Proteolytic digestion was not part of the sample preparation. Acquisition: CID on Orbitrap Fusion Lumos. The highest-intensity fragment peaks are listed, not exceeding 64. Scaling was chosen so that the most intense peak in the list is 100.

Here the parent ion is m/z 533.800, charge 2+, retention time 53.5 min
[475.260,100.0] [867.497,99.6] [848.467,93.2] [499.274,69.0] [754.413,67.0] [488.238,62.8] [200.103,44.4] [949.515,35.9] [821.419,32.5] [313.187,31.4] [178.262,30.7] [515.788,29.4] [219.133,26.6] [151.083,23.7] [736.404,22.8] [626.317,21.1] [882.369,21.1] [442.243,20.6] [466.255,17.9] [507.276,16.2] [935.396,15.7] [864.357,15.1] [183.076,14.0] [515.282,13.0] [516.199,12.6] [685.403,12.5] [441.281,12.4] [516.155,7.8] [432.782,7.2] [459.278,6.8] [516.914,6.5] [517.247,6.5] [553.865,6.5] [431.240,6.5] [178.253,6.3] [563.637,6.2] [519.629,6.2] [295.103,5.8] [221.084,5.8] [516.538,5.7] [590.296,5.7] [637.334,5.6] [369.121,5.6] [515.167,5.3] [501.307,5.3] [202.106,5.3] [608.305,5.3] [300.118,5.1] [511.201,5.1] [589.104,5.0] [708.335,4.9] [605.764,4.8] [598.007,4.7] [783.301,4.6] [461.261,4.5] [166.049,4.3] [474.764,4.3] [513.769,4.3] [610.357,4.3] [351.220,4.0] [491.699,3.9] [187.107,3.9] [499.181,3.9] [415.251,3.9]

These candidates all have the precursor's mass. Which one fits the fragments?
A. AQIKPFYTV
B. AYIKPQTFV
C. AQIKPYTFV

A

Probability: 0.99
Ions assigned: 475.260 b8++, 867.497 y7, 848.467 b7, 754.413 y6, 200.103 b2, 949.515 b8, 313.187 b3, 219.133 y2, 736.404 y6-H2O, 626.317 y5, 466.255 b8-H2O++, 183.076 b2-NH3, 685.403 b6, 441.281 b4, 608.305 y5-H2O